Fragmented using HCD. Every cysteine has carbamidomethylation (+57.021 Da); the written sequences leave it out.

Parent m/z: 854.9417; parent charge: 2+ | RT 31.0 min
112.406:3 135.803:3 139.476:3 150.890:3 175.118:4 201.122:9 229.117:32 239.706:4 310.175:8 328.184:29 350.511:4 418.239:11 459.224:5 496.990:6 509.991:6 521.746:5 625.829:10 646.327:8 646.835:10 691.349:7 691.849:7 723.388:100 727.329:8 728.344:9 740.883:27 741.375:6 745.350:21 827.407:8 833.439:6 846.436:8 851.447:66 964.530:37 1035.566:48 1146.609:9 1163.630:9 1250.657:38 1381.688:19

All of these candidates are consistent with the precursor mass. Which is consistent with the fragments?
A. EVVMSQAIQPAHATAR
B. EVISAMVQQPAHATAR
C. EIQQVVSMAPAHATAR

Choice A (EVVMSQAIQPAHATAR).

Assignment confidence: firm, 99%
Peak assignments: y7+ 723.388, y8+ 851.447, y10+ 1035.566, y12+ 1250.657, y9+ 964.530, b2+ 229.117, b3+ 328.184, y14++ 740.883, b7+ 745.350, y13+ 1381.688, y4+ 418.239, y12++ 625.829, b12++ isotope 646.835, a2+ 201.122, y11+ 1163.630, y11-NH3+ 1146.609, b3-H2O+ 310.175, b12++ 646.327, parent-NH3++ 846.436, y13++ isotope 691.849, y13++ 691.349, y8-H2O+ 833.439, b4+ 459.224, y1+ 175.118